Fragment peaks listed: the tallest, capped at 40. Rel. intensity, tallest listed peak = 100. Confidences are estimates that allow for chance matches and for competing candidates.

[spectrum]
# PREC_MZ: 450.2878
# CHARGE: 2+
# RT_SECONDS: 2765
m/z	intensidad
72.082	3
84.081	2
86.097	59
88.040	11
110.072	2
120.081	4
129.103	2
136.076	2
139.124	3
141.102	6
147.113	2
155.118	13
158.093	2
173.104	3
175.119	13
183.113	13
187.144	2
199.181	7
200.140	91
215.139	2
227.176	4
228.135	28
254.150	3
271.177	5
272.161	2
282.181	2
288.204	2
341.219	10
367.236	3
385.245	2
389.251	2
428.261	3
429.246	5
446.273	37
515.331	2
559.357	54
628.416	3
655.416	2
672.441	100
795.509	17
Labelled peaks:
m/z 175.12: y1 +R
m/z 288.20: y2 +I
m/z 389.25: y3 +T
m/z 446.27: y4 +G
m/z 559.36: y5 +I
m/z 672.44: y6 +L
m/z 228.14: b2 +NI
m/z 341.22: b3 +L
m/z 158.09: y1-NH3
m/z 271.18: y2-NH3
m/z 428.26: y4-H2O
m/z 429.25: y4-NH3
m/z 655.42: y6-NH3
m/z 200.14: a2
m/z 187.14: int TI-CO
m/z 199.18: int IL-CO
m/z 215.14: int TI
m/z 227.18: int IL
m/z 254.15: int IGT-H2O
m/z 272.16: int IGT
m/z 385.25: int LIGT
m/z 86.10: imm(L/I)
Leading candidate: NILIGTIR
How sure: 99%
Elemental formula: C40H74N12O11
Mass error: +1.2 ppm
Matched intensity: 82%
Backbone bonds with an ion: 6 of 7
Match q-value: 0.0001
Neutral mass: 898.561 Da

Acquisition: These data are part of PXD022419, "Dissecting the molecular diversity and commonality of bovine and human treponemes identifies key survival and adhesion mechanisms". The sample: organism: Treponema phagedenis; material: cell pellet. Proteolysis: trypsin. Spectra from Q Exactive.